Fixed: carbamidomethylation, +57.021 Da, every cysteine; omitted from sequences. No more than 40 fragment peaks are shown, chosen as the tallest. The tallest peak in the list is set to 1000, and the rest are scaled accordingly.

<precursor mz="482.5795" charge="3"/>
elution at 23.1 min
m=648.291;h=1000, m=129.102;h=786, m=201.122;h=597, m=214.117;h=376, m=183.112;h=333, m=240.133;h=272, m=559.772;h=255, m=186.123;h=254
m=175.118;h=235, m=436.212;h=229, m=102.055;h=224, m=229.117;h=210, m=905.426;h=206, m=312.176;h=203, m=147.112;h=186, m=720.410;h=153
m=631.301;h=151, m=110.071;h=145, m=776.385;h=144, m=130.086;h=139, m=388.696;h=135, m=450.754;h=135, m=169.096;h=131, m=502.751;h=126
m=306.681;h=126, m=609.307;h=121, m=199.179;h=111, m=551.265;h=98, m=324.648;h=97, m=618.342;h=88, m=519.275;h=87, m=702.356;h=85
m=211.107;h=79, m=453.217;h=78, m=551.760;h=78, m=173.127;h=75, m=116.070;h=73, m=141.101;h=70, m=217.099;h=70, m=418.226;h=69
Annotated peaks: 102.055 -> a1, 175.118 -> y1, 186.123 -> internal VN-CO, 201.122 -> a2, 211.107 -> b2-H2O, 214.117 -> internal VN, 229.117 -> b2, 324.648 -> y6^2, 388.696 -> y7^2, 436.212 -> y4, 453.217 -> y8^2, 502.751 -> y9^2, 559.772 -> y10^2, 609.307 -> y11^2, 648.291 -> y6, 776.385 -> y7, 905.426 -> y8
Candidates, best first:
#1 EVVNVEKPDSSSR (almost certain)
Mods: none
Formula: C59H100N18O24
Calculated monoisotopic mass: 1444.7158 Da
Bond coverage: 8 of 12
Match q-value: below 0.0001
Organism: Sparus aurata

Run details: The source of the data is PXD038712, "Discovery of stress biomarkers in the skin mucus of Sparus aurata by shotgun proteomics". Species sampled: Sparus aurata. Recorded for this sample: material: skin mucus; treatment: hypoxia. Digestion protease: trypsin. The instrument was Q Exactive.